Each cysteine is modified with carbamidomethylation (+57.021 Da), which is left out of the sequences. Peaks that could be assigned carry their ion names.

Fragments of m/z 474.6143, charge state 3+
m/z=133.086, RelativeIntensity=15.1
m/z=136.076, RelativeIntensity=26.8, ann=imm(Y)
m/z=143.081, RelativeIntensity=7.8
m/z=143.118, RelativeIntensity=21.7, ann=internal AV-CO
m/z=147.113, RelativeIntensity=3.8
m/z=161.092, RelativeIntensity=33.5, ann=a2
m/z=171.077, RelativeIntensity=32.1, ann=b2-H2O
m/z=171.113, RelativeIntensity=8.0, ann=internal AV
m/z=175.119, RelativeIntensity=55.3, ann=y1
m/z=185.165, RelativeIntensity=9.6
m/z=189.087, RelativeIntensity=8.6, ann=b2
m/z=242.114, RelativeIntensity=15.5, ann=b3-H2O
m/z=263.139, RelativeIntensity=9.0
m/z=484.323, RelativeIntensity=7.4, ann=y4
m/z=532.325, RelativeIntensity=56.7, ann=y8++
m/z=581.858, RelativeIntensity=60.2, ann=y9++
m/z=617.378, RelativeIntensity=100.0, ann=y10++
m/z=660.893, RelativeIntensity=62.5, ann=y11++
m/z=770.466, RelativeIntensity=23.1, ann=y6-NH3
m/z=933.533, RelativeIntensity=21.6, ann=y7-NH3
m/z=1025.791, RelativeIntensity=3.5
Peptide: TSAVLYFRPVLR
Reliability: 0.99
Lower-ranked matches: none in contention
Mods: none | Molecular formula: C67H108N18O16 | Calculated mass: 1420.8191 Da | Mass error: +1.4 ppm | Explained intensity: 92% | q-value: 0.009

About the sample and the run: Proteins were proteolysed with trypsin. Source instrument: Q Exactive.